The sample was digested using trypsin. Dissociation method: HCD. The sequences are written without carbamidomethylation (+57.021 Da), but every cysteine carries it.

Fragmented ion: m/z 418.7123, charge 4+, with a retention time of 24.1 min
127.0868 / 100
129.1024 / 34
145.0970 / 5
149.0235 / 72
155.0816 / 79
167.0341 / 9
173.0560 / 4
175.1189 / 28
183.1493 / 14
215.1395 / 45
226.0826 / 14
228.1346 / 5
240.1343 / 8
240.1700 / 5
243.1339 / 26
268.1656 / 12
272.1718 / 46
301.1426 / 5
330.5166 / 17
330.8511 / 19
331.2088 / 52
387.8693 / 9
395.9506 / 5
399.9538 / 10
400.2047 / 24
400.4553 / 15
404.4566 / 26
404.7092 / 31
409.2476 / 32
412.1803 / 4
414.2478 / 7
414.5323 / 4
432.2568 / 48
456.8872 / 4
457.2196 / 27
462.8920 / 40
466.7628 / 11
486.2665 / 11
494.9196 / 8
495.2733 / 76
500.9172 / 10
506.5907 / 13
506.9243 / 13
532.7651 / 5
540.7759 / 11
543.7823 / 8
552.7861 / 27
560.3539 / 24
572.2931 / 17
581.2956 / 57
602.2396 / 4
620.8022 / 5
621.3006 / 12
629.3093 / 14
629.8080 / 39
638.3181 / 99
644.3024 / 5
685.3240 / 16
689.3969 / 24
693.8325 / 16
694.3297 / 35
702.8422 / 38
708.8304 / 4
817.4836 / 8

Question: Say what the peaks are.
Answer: 175.1189 y1 +R, 331.2088 y3 +GV, 432.2568 y4 +T, 560.3539 y5 +K, 689.3969 y6 +E, 817.4836 y7 +K, 409.2476 y7²⁺, 466.7628 y8²⁺ +D, 495.2733 y9²⁺ +G, 330.5166 y9³⁺, 552.7861 y10²⁺ +D, 581.2956 y11²⁺ +G, 387.8693 y11³⁺, 638.3181 y12²⁺ +N, 702.8422 y13²⁺ +E, 506.5907 y14³⁺ +L, 404.4566 y15⁴⁺ +P, 155.0816 b2 +GP, 268.1656 b3 +L, 620.8022 b12²⁺, 414.2478 y4-H2O, 486.2665 y9-H2O²⁺, 543.7823 y10-H2O²⁺, 572.2931 y11-H2O²⁺, 629.3093 y12-H2O²⁺, 629.8080 y12-NH3²⁺, 693.8325 y13-H2O²⁺, 694.3297 y13-NH3²⁺, 127.0868 a2, 240.1700 a3, 173.0560 int. GD, 215.1395 int. LE-CO, 243.1339 int. LE, 330.8511 y9³⁺+i, 404.7092 y15⁴⁺+i, 506.9243 y14³⁺+i

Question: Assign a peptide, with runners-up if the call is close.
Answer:
1. GPLENGDGDKEKTGVR | firm, 99%